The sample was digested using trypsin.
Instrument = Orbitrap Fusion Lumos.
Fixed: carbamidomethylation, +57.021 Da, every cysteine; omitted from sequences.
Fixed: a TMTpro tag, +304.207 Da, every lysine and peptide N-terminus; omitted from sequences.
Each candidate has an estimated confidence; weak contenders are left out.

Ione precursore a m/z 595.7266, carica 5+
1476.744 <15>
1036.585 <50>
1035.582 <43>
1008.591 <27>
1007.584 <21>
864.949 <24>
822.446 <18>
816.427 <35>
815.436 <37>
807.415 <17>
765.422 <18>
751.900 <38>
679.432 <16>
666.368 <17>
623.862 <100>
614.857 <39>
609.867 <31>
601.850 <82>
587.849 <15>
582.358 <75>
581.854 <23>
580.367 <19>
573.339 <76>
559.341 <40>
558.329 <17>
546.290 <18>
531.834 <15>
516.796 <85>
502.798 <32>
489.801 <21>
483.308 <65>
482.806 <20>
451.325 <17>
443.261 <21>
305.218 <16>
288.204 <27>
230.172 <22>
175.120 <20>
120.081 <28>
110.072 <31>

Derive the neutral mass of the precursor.
A neutral mass of 2973.597 Da follows from (m/z − 1.00728) × 5.

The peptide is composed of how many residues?
Residue count: 20.

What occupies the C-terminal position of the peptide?
Arginine, R.

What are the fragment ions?
b8^2+ at 623.862; b6^2+ at 516.796; y7^2+ at 601.850; b7^2+ at 573.339; b8-18^2+ at 614.857; y10^2+ at 751.900; y11^2+ at 816.427; imm(H) at 110.072; imm(F) at 120.081; y2 at 288.204; y12^2+ at 864.949; b5^2+ at 443.261; y5^2+ at 489.801; y1 at 175.120; b11^2+ at 765.422; b12^2+ at 822.446; y4 at 546.290; y11-18^2+ at 807.415; y6^2+ at 558.329; y8^2+ at 666.368; intact tag at 305.218

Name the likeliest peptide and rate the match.
- ERPPTFLTPEGNESHKEELR | 99%

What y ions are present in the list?
y1, y2, y4, y5, y6, y7, y8, y10, y11 and y12.

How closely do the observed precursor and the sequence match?
The theoretical value, m/z 595.7234, yields a relative error of +5.4 ppm.